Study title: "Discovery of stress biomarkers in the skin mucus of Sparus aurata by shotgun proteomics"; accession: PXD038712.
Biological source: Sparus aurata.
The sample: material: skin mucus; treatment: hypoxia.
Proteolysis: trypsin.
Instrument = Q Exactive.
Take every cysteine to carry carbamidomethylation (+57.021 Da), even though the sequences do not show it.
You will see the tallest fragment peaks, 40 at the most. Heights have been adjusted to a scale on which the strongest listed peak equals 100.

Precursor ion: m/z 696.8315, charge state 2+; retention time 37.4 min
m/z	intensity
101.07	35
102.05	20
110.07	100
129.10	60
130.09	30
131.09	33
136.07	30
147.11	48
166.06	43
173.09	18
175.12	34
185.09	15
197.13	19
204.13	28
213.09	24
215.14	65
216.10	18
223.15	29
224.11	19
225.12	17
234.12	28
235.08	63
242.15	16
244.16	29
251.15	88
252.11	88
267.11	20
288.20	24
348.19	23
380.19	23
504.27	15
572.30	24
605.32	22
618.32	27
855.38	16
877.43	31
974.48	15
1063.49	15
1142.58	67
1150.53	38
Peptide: ELSGENSATSELR (0.99)
Mass error: -3.2 ppm; Intensity explained: 21%; Organism: Sparus aurata
Fragment assignments:
102.05 a1
175.12 y1
215.14 a2
225.12 b2-H2O
288.20 y2
504.27 y4
605.32 y5
877.43 y8
1063.49 y10
1150.53 y11